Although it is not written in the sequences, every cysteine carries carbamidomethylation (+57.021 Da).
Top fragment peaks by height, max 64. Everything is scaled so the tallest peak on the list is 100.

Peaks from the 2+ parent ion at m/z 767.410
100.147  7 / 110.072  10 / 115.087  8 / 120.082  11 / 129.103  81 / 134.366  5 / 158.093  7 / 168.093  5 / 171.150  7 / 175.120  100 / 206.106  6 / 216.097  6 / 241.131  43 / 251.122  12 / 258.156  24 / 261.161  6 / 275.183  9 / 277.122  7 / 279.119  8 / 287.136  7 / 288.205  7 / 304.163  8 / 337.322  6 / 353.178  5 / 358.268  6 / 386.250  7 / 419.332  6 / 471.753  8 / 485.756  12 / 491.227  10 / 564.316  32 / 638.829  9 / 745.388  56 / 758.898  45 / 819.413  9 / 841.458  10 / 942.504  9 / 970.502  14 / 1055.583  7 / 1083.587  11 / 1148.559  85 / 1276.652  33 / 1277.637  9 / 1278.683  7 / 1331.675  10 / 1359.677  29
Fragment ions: [(175.120, "y1+"), (304.163, "y2+"), (564.316, "y4+"), (1148.559, "y9+"), (1276.652, "y10+"), (638.829, "y10++"), (258.156, "b2+"), (386.250, "b3+"), (841.458, "b7+"), (970.502, "b8+"), (485.756, "b8++"), (1083.587, "b9+"), (1359.677, "b11+"), (158.093, "y1-NH3+"), (287.136, "y2-NH3+"), (241.131, "b2-NH3+"), (942.504, "a8+"), (1055.583, "a9+"), (758.898, "p-NH3++"), (261.161, "internal IF"), (120.082, "immonium F")]
Top candidate: TRKPTQEEIFER 90%
PTMs: none; Intensity explained: 62%; Backbone bonds with an ion: 7 of 11; Protein: Large ribosomal subunit protein uL22m (mrpl22, Q7S5N0); Taxon: Neurospora crassa; Neutral mass: 1532.805 Da; Residues the ladder does not order: T1-R2, P4-E7

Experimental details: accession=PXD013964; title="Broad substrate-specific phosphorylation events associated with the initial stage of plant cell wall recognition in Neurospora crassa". The biological source of the sample is Neurospora crassa. Recorded for this sample: strain: FGSC 2489; genotype: wild type; medium: Vogel's salts, pre-grown on 2% sucrose; treatment: D-xylose; dose: 2 mM; time: 2 minute. The enzyme used for digestion was trypsin. The instrument was Q Exactive.